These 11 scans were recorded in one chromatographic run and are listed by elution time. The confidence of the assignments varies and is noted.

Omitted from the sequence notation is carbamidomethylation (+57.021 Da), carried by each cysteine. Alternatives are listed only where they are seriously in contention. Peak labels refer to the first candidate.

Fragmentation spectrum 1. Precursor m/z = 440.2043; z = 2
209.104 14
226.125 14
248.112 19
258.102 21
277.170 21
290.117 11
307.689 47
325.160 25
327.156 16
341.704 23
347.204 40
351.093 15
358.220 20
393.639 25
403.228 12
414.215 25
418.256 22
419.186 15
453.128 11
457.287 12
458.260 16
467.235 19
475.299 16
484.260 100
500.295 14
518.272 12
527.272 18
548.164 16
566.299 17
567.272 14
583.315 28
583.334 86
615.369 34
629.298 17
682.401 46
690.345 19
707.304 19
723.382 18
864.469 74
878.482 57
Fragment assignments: none made
What it could be: not identified

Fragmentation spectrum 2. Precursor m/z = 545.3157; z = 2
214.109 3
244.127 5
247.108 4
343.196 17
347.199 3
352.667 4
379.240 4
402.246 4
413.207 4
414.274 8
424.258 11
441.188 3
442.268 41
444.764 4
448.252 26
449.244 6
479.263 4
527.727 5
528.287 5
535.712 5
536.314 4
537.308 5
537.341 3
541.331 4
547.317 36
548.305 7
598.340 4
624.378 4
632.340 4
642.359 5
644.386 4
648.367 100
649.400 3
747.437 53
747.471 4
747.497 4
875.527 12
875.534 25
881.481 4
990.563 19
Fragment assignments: none made
What it could be: no peptide assigned

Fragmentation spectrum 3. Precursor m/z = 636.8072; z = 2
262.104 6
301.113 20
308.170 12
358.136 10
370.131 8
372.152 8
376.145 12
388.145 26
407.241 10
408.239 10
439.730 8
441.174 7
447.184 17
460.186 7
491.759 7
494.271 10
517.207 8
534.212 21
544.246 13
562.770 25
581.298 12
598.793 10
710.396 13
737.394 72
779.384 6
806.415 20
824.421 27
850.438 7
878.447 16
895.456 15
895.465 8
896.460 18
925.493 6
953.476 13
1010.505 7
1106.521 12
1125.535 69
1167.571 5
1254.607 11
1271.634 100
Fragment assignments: none made
What it could be: not identified
Seems to contain ions of: LGHVSSGVSAGGDAG [z=2] - y3 262.104, b3 308.170, y5 376.145, b4 407.241, y6 447.184, b5 494.271, y7 534.212, b8 737.394, b9 824.421, b10 895.465

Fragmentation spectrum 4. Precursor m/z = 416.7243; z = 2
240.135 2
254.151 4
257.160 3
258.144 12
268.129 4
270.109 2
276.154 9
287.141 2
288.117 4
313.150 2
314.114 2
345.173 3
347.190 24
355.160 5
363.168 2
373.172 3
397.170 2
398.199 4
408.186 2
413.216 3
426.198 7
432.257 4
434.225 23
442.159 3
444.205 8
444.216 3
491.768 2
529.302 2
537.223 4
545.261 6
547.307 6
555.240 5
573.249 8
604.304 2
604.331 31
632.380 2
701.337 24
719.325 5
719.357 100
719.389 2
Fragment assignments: none made
What it could be: not identified

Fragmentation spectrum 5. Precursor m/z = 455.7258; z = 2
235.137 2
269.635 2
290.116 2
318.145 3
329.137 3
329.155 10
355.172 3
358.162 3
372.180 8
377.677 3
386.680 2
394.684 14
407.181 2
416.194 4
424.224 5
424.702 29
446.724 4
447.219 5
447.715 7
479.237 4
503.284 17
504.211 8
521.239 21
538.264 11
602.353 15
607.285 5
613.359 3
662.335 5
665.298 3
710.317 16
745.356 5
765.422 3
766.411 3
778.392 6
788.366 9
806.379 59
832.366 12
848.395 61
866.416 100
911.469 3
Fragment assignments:
- 662.335: y6
- 446.724: p-H2O++
- 447.219: p-NH3++
What it could be: {"FTADVTEK": "40%"}

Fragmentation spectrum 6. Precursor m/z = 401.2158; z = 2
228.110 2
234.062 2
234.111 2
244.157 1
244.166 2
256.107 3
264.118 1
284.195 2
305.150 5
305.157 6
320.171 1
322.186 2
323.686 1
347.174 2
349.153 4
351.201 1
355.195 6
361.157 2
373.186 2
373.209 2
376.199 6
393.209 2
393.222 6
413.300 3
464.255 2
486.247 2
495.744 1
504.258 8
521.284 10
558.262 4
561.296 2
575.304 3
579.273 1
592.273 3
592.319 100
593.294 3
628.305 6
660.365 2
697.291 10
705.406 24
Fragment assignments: none made
What it could be: {"APTAGQTR": "50%"}

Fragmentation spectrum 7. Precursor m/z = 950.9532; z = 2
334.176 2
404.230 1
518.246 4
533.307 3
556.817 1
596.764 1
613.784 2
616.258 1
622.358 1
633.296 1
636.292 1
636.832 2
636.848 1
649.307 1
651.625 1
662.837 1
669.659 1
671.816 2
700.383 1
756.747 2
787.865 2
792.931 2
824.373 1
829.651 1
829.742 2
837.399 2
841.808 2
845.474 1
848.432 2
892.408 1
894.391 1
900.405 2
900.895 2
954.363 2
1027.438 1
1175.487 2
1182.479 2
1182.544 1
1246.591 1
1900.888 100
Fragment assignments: none made
What it could be: none found

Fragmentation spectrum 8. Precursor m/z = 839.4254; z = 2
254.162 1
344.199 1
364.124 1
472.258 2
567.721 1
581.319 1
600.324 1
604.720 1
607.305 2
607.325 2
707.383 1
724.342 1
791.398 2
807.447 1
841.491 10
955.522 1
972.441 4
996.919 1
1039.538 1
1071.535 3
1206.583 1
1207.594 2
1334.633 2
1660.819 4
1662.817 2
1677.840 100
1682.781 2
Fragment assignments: none made
What it could be: unknown

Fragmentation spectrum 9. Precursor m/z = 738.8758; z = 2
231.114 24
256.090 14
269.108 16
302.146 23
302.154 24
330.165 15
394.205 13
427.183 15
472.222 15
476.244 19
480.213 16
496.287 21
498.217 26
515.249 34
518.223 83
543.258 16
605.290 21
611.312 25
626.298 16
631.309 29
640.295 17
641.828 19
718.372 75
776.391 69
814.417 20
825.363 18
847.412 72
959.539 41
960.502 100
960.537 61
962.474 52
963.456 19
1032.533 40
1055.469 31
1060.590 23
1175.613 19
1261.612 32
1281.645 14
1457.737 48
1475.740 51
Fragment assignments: none made
What it could be: unassigned
Seems to contain ions of: TLDNALEIEAETR [z=2] - b3 330.165, y4 476.244, b5 515.249, y5 605.290, y6 718.372, y7 847.412, y8 960.502

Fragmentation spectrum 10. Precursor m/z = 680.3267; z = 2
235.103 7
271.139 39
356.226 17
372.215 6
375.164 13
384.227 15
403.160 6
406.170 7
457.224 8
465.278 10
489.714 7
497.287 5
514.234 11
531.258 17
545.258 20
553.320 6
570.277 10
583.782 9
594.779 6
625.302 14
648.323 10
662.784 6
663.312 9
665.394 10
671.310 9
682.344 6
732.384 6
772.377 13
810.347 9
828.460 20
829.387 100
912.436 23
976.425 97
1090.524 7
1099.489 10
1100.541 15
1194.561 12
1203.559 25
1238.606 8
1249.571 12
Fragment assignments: none made
What it could be: no reliable match

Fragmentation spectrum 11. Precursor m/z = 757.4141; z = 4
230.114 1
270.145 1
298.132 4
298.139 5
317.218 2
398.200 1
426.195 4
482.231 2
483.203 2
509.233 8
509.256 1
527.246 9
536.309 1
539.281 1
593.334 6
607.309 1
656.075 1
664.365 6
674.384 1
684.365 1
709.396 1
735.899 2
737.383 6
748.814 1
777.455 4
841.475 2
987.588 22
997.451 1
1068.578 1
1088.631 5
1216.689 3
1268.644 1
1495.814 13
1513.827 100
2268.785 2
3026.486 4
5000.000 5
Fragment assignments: none made
What it could be: unidentified

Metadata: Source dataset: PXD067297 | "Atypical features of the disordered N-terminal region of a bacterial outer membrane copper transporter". This one is from Caulobacter vibrioides NA1000. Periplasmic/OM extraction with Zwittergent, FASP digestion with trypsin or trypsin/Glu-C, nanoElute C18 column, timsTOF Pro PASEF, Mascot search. Recorded for this sample: strain: NA1000; medium: PYE. Protein digestion was performed with trypsin. Measurements were performed with timsTOF Pro as the instrument.